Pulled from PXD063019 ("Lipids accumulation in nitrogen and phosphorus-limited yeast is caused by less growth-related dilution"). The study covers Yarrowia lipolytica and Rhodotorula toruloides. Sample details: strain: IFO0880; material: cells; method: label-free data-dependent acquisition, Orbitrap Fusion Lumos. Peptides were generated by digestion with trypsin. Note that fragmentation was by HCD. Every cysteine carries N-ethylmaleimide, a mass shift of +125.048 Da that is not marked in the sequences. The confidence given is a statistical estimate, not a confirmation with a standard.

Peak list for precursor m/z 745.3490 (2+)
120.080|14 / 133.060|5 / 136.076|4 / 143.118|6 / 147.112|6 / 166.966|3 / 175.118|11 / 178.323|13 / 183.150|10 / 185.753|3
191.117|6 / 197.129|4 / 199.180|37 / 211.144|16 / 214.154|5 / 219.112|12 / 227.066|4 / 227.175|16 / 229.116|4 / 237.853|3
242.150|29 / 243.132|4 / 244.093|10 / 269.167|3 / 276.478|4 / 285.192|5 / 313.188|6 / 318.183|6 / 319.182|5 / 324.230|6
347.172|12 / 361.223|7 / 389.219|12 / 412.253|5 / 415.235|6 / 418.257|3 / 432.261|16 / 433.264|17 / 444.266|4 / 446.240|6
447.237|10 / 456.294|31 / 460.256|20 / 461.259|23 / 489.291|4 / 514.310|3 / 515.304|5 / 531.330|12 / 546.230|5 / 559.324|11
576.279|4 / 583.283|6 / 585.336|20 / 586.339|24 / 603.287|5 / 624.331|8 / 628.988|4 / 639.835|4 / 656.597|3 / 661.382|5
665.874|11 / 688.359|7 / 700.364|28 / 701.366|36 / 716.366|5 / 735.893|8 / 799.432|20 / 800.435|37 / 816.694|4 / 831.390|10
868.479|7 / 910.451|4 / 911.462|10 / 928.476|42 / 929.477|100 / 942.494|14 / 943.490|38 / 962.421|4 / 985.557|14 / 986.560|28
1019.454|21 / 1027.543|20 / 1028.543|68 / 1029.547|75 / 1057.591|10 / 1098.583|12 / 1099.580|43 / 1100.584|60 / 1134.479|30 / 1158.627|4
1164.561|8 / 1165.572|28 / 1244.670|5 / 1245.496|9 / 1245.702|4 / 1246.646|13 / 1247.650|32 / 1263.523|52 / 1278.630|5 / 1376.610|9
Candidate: ILEDGMDCDIIK - 90%
Elemental formula: C63H104N14O23S2
Theoretical neutral mass: 1488.6840 Da
Matched intensity: 12%
Precursor neutral mass: 1488.683 Da
Peaks accounted for: [(147.11, "y1"), (716.37, "y5"), (831.39, "y6"), (1019.45, "y8"), (1134.48, "y9"), (1263.52, "y10"), (1376.61, "y11"), (227.18, "b2"), (199.18, "a2")]